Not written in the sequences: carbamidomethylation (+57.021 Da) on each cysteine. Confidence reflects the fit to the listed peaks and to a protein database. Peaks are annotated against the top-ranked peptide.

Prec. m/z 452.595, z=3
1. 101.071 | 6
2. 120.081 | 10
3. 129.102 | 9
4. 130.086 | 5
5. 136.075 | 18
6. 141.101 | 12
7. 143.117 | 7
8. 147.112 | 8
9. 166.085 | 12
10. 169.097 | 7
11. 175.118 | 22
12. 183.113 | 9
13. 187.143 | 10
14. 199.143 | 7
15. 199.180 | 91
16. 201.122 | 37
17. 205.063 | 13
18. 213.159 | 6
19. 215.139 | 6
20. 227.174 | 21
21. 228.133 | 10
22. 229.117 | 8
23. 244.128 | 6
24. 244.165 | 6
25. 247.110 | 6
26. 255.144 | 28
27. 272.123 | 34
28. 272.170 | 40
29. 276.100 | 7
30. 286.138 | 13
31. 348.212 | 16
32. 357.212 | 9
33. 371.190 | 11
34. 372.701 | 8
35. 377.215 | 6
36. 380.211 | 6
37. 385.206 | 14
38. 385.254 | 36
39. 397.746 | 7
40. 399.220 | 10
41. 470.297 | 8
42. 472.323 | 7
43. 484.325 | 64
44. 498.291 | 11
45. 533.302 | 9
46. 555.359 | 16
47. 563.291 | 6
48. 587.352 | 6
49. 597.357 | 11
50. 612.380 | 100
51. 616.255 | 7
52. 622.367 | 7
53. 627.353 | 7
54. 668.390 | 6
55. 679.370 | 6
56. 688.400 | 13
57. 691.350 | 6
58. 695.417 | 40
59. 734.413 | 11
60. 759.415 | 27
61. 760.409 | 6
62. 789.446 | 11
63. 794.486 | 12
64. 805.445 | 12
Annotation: 175.118 is y1 | 272.170 is y2 | 385.254 is y3 | 484.325 is y4 | 555.359 is y5 | 612.380 is y6 | 759.415 is y7 | 380.211 is y7++ | 227.174 is b2 | 399.220 is b4 | 498.291 is b5 | 597.357 is b6 | 255.144 is y2-NH3 | 695.417 is y7-CH4SO | 348.212 is y7-CH4SO++ | 794.486 is y8-CH4SO | 199.180 is a2 | 470.297 is a5 | 199.143 is internal VV | 205.063 is internal M[Oxidation]G | 213.159 is internal VL | 228.133 is internal GAV | 247.110 is internal VM[Oxidation] | 272.123 is internal GDV | 276.100 is internal M[Oxidation]GA | 286.138 is internal IGD | 371.190 is internal GDVV | 385.206 is internal IGDV
Rank 1: LIGDVVM[Oxidation]GAVLPR
Reliability: 0.99
Modifications: oxidation on M7; Chemical formula: C60H106N16O17S; Theoretical neutral mass: 1354.7643 Da; Share of listed intensity explained: 68%; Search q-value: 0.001; From protein: acetyl-CoA C-acyltransferase (DDB_G0274339, Q86IY4); Position in protein: 79-91; Stretches of unproven order: G3-D4

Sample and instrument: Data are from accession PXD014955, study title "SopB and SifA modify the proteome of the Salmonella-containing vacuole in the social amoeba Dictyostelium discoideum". Species in the dataset: Dictyostelium discoideum and Salmonella enterica subsp. enterica serovar Typhimurium str. 14028S. Conditions of this sample: fraction: gel slice 6. The peptides result from digestion with trypsin. The fragmentation method was HCD, and the measurements were made on Q Exactive.